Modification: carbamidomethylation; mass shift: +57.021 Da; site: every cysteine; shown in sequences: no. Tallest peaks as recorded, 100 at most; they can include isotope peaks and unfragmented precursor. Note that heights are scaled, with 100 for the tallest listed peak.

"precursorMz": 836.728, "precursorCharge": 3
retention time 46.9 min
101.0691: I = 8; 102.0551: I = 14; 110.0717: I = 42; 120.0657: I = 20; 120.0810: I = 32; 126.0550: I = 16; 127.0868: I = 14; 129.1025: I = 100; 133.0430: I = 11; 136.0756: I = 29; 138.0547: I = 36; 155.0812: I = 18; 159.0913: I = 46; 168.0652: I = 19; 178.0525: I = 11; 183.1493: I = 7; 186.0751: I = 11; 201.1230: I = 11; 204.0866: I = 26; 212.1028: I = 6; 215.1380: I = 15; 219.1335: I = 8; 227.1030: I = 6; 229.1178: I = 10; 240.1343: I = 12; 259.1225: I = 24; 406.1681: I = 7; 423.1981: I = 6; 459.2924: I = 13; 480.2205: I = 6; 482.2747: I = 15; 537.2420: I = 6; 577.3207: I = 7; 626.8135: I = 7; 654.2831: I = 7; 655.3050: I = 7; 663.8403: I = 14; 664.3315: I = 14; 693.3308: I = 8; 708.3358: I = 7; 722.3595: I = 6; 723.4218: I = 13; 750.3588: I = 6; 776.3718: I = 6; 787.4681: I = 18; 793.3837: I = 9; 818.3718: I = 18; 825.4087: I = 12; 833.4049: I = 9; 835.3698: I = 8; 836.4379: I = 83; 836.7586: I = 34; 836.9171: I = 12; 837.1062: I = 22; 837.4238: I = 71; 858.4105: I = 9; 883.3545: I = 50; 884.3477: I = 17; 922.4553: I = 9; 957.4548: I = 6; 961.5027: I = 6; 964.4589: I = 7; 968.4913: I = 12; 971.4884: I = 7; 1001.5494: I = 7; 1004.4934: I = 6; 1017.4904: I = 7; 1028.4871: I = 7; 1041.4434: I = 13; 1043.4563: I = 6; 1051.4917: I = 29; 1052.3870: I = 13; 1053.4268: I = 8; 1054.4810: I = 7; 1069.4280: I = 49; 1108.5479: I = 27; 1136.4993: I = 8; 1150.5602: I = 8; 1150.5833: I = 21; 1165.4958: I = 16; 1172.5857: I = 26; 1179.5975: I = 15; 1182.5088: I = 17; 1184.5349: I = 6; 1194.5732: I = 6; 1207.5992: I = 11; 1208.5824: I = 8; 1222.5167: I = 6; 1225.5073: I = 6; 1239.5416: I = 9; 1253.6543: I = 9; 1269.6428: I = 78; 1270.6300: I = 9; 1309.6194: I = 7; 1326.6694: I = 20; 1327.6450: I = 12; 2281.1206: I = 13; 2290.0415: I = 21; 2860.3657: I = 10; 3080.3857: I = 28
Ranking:
1. (-17.03)-QNGKDQNDWIGPPNNNGVTKEVT: probable
Modified residues: cyclisation to pyroglutamate on the N-terminus
Monoisotopic mass: 2507.1677 Da
Explained intensity: 28%
Measured neutral mass: 2507.162 Da
Residues the ladder does not order: Q1-Q6, N7-D8, P13-N14, N15-V18, T19-E21
Matched peaks: 120.0657 y1 +T, 219.1335 y2 +V, 577.3207 y5 +TKE, 961.5027 y9, 1172.5857 y11 +PN, 1269.6428 y12 +P, 1326.6694 y13 +G, 663.8403 y13(2+), 654.2831 b6, 883.3545 b8 +ND, 1069.4280 b9 +W, 1182.5088 b10 +I, 1239.5416 b11 +G, 2290.0415 b21, 102.0551 y1-H2O, 201.1230 y2-H2O, 626.8135 y12-NH3(2+), 1309.6194 y13-NH3, 1165.4958 b10-NH3, 1222.5167 b11-NH3, 1041.4434 a9, 423.1981 internal PPNN, 537.2420 internal PPNNN, 159.0913 immonium W

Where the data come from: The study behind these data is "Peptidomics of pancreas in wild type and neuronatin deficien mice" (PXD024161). Sample from Mus musculus. Conditions of this sample: material: pancreas; extract: peptides, guanidine HCl extraction and solid phase extraction, reduced and alkylated. Which protease was used? None; the peptides were measured undigested. Run on Q Exactive.